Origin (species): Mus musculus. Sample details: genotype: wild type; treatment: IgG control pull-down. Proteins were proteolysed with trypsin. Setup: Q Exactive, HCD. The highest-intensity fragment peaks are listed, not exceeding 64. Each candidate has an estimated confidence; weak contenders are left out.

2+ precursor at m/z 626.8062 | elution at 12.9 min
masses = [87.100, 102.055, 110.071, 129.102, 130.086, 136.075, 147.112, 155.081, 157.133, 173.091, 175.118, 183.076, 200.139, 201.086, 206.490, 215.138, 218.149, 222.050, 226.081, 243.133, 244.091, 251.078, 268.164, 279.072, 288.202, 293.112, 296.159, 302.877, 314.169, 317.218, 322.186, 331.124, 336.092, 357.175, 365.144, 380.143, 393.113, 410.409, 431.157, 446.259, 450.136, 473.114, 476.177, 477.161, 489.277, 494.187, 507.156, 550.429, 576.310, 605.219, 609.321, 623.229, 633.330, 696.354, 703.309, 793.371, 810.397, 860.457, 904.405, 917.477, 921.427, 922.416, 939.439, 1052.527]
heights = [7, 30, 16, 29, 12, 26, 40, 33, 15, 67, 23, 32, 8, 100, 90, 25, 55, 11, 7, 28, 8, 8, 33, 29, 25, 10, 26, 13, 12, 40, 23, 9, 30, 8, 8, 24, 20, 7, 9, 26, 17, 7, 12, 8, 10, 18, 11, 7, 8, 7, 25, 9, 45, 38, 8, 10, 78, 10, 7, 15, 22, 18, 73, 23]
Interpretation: EAIENSYQ[Deamidated]VAK - 99%
PTMs: deamidation on Q8; Formula: C54H85N13O21; Monoisotopic mass: 1251.5983 Da; Share of listed intensity explained: 62%; Bonds covered: 9 of 10; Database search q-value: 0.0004; Order not shown by the fragments: E1-A2
Identified fragments: 147.112 (y1 +K), 218.149 (y2 +A), 317.218 (y3 +V), 446.259 (y4 +Q[Deamidated]), 609.321 (y5 +Y), 696.354 (y6 +S), 810.397 (y7 +N), 939.439 (y8 +E), 1052.527 (y9 +I), 201.086 (b2 +EA), 314.169 (b3 +I), 129.102 (y1-H2O), 130.086 (y1-NH3), 200.139 (y2-H2O), 793.371 (y7-NH3), 921.427 (y8-H2O), 922.416 (y8-NH3), 183.076 (b2-H2O), 296.159 (b3-H2O), 102.055 (a1), 173.091 (a2), 215.138 (internal IE-CO), 226.081 (internal EN-H2O), 243.133 (internal IE), 244.091 (internal EN), 293.112 (internal YQ[Deamidated]), 331.124 (internal ENS), 357.175 (internal IEN), 365.144 (internal NSY), 380.143 (internal SYQ[Deamidated]), 494.187 (internal ENSY), 136.075 (imm(Y))